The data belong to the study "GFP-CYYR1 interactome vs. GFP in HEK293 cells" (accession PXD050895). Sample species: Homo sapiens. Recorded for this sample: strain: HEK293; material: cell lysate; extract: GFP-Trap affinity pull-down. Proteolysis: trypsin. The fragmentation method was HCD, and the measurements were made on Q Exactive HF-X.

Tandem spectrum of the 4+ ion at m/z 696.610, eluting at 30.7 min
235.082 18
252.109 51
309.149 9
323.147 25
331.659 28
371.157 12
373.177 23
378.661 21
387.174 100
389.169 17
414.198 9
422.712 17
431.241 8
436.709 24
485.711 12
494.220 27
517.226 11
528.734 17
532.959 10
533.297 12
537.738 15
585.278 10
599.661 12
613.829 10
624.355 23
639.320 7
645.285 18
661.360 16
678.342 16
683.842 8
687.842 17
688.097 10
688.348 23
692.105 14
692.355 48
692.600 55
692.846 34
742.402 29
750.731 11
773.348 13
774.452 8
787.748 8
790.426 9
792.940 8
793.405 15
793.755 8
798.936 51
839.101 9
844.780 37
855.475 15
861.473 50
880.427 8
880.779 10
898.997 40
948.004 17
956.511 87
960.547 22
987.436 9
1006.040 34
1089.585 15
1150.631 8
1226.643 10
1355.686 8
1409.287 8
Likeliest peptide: NHHQQQVDSIIKEHEVSIQRTEK - confident, 99%
Modified residues: none | Chemical formula: C117H191N39O40 | Calculated mass: 2782.4111 Da | Share of listed intensity explained: 80% | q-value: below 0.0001 | From protein: Golgin subfamily A member 4 (GOLGA4, Q13439) | Location: 730-752 | Taxon: Homo sapiens | Observed mass: 2782.411 Da
Peak labels: b2-NH3+ = 235.08; b2+ = 252.11; b5++ = 323.15; b3-H2O+ = 371.16; b6-NH3++ = 378.66; b6++ = 387.17; b3+ = 389.17; y7++ = 431.24; b7++ = 436.71; b8-NH3++ = 485.71; b8++ = 494.22; b4+ = 517.23; b9-H2O++ = 528.73; y13+++ = 532.96; y4+ = 533.30; b9++ = 537.74; b10-H2O++ = 585.28; y15+++ = 599.66; y10++ = 613.83; b5+ = 645.29; y5+ = 661.36; y11++ = 678.34; parent-H2O++++ = 692.11; parent-NH3++++ = 692.36; parent-NH3++++ M+1 = 692.60; parent-NH3++++ M+2 = 692.85; y12++ = 742.40; b6+ = 773.35; y6+ = 774.45; y13-NH3++ = 790.43; y13++ = 798.94; y21+++ = 844.78; y14++ = 855.48; y7+ = 861.47; y15++ = 899.00; y16-NH3++ = 948.00; y16++ = 956.51; y8+ = 960.55; b8+ = 987.44; y17++ = 1006.04; y9+ = 1089.59; y10+ = 1226.64; y11+ = 1355.69